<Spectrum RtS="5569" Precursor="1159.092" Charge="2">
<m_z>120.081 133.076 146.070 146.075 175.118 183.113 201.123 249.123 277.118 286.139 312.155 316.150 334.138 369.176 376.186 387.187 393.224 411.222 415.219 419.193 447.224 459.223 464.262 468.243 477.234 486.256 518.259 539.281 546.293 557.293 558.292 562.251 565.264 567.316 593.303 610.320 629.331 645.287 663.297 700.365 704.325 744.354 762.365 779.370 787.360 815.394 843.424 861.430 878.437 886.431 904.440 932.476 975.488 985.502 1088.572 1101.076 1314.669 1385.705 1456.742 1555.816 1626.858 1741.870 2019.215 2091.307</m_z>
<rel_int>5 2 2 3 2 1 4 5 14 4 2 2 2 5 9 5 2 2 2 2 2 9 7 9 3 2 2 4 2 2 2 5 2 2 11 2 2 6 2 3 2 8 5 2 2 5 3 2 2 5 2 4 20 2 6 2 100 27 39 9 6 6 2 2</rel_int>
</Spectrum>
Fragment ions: 175.118: y1, 393.224: y3, 464.262: y4, 593.303: y5, 878.437: y8, 975.488: y9, 1088.572: y10, 1314.669: y12, 1385.705: y13, 1456.742: y14, 1555.816: y15, 1626.858: y16, 1741.870: y17, 277.118: b2, 376.186: b3, 477.234: b4, 762.365: b7, 861.430: b8, 932.476: b9, 459.223: b4-H2O, 558.292: b5-H2O, 744.354: b7-H2O, 843.424: b8-H2O, 985.502: b10-H2O, 249.123: a2, 183.113: int. VT-H2O, 201.123: int. VT, 286.139: int. VDA, 316.150: int. TVD, 369.176: int. AAPE, 387.187: int. TVDA, 411.222: int. APEL, 415.219: int. VTVD, 419.193: int. EAFA, 120.081: imm F
Sequences that fit:
- FEVTVDAVAAPELPAVDEAFAR	99%
Modified residues: none
Chemical formula: C105H161N25O34
Calculated mass: 2316.1638 Da
Intensity explained: 81%
Bonds covered: 16 of 21
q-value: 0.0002
From protein: Trigger factor (tig, A0A2K8UC42)
Position in protein: 235-256
Species: Candidatus Thiodictyon
Measured neutral mass: 2316.169 Da

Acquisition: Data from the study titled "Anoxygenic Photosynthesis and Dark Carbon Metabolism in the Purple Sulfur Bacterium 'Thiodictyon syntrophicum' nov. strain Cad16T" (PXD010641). The analysed material came from Candidatus Thiodictyon syntrophicum str. Cad16. Purple sulfur bacterium str. Cad16T cultures were incubated in dialysis bags in the Lake Cadagno chemocline for three months. Samples were taken during day (light) and night (dark) to compare the proteome by label-free quantitative proteomics. Experimental condition: strain: Cad16T; genome: GCA_002813775.1; material: cells from in situ dialysis bag culture; medium: autotrophic Pfennig's medium II; setting: Lake Cadagno chemocline, in situ. Proteins were cut into peptides with trypsin. Spectra were acquired by HCD fragmentation; the instrument was Q Exactive.